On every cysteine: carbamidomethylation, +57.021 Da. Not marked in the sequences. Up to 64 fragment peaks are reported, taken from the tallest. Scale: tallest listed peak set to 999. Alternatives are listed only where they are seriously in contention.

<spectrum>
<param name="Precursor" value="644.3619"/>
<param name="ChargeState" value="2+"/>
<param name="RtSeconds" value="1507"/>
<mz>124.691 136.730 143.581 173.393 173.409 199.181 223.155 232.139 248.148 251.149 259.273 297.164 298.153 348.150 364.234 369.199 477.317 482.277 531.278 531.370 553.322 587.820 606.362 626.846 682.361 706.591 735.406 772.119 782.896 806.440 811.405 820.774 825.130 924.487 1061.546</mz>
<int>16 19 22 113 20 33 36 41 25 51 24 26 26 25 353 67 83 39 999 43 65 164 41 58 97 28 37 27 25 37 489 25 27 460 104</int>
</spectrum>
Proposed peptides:
1) LLHIEEALHGR (confident)
Modifications: none
Molecular formula: C57H94N18O16
Error: -0.2 ppm
Intensity explained: 84%
Bonds covered: 9 of 10
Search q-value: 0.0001
Source protein: Chaperone protein ClpB (clpB, A0A0D8FVV8)
Taxon: Ferrimicrobium acidiphilum
Precursor neutral mass: 1286.709 Da
Order not shown by the fragments: G10-R11
Annotation: a2 = 199.181; internal LH-CO = 223.155; y2 = 232.139; internal LH = 251.149; b3 = 364.234; y3 = 369.199; b4 = 477.317; y9++ = 531.278; y5 = 553.322; y10++ = 587.820; b5 = 606.362; y6 = 682.361; b6 = 735.406; b7 = 806.440; y7 = 811.405; y8 = 924.487; y9 = 1061.546

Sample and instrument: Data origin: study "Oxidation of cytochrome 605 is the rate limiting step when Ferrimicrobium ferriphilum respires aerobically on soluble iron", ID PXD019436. The biological source of the sample is Ferrimicrobium acidiphilum DSM 19497. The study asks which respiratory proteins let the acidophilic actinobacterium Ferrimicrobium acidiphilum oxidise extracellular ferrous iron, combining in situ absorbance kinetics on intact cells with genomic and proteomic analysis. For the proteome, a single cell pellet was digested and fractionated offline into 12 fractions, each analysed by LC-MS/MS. Experimental condition: run type: fraction series; strain: DSM 19497; material: cells; fraction: basic reverse phase fraction 11. The peptides result from digestion with trypsin. Acquisition: HCD on Orbitrap Fusion.